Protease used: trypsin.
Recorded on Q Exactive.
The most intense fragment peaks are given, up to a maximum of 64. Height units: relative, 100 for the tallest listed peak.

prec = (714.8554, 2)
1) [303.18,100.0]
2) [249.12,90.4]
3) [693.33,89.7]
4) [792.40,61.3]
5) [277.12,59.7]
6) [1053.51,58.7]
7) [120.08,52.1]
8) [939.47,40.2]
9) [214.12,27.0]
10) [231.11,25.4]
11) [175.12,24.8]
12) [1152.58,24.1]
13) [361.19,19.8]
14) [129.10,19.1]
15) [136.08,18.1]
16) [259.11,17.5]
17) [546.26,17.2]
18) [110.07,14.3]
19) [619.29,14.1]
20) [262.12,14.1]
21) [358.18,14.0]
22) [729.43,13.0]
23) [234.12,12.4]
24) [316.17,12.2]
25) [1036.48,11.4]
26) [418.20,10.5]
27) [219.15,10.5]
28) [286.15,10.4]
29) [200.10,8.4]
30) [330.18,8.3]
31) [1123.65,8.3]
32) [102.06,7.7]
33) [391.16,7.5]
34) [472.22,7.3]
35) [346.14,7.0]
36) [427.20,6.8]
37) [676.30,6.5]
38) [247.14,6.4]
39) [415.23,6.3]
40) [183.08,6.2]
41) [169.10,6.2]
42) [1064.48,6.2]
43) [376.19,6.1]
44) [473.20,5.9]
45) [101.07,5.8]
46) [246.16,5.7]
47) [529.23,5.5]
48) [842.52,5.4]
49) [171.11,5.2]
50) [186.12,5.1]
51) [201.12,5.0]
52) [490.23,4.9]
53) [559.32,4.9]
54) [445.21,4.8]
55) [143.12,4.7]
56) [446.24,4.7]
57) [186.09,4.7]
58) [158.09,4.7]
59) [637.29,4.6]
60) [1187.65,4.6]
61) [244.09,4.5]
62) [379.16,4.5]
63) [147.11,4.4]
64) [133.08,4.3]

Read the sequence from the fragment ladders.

For precursor m/z 714.8554 and charge 2+: neutral mass 1427.696 Da.

y fragments, read from the C-terminus, starting with one water and one proton (19.018):
y1 175.12: +156.10 = R
y2 303.18: +128.06 = Q
y3 418.20: +115.02 = D
y4 546.26: +128.06 = Q
y5 693.33: +147.07 = F
y6 792.40: +99.07 = V
y7 939.47: +147.07 = F
y8 1053.51: +114.04 = N
y9 1152.58: +99.07 = V
Step from the final y ion to the whole peptide (MH+): 276.12 = a gap, perhaps E + F

b series read N-terminus first; origin at a proton (1.007):
b2 277.12: +276.11 = a gap, perhaps E + F
b3 376.19: +99.07 = V
b4 490.23: +114.04 = N
b5 637.29: +147.06 = F

Together the steps give [276.11 Da]VNFVFQDQR, with each open stretch written as its mass.

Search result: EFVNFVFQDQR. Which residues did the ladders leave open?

276.11: EF, 276.111 by calculation
The peptide's calculated mass is 1427.683 Da.

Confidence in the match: probable, 90%
Annotated peaks: 101.07 is immonium Q, 102.06 is a1, 120.08 is immonium F, 158.09 is y1-NH3, 175.12 is y1, 186.12 is internal-VN-CO, 214.12 is internal-VN, 219.15 is internal-FV-CO, 234.12 is internal-NF-CO, 244.09 is internal-QD, 247.14 is internal-FV, 249.12 is a2, 259.11 is b2-H2O, 262.12 is internal-NF, 277.12 is b2, 286.15 is y2-NH3, 303.18 is y2, 358.18 is b3-H2O, 361.19 is internal-FVN, 376.19 is b3, 391.16 is internal-FQD, 418.20 is y3, 472.22 is b4-H2O, 473.20 is b4-NH3, 490.23 is b4, 529.23 is y4-NH3, 546.26 is y4, 619.29 is b5-H2O, 637.29 is b5, 676.30 is y5-NH3, 693.33 is y5, 792.40 is y6, 939.47 is y7, 1036.48 is y8-NH3, 1053.51 is y8, 1152.58 is y9